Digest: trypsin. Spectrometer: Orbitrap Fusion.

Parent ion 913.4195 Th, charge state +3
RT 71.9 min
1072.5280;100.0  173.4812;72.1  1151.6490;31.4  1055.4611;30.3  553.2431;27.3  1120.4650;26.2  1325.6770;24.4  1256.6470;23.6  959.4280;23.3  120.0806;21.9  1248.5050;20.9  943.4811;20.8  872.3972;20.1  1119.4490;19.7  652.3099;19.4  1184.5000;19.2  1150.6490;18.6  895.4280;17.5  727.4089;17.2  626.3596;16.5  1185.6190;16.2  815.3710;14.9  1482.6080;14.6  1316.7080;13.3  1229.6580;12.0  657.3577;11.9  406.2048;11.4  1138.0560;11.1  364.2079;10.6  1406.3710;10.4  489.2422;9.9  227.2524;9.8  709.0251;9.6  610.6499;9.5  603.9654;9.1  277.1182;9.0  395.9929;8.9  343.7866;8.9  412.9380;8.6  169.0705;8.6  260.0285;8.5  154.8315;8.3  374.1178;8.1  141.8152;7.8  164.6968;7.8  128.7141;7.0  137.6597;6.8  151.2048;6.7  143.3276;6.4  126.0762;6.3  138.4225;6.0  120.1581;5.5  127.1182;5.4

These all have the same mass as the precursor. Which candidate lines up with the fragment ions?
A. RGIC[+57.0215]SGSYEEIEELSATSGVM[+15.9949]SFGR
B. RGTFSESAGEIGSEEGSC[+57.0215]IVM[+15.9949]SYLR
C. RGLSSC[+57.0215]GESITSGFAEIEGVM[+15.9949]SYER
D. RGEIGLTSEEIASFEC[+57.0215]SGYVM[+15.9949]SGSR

Chosen: D (RGEIGLTSEEIASFEC[+57.0215]SGYVM[+15.9949]SGSR). Series b and y, matched ions: 0 for A, 0 for B, 0 for C and 17 for D.

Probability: 0.99
Interpreted peaks: y4 = 406.20; y5 = 553.24; y5++ = 277.12; y6 = 652.31; y7 = 815.37; y8 = 872.40; y9 = 959.43; y10 = 1119.45; y11 = 1248.51; y13 = 1482.61; b6 = 626.36; b7 = 727.41; b7++ = 364.21; b9 = 943.48; b10 = 1072.53; b11 = 1185.62; b12 = 1256.65; y5-CH4SO = 489.24; y9-CH4SO = 895.43; y10-CH4SO = 1055.46; y11-CH4SO = 1184.50; b13-H2O = 1325.68; F immonium = 120.08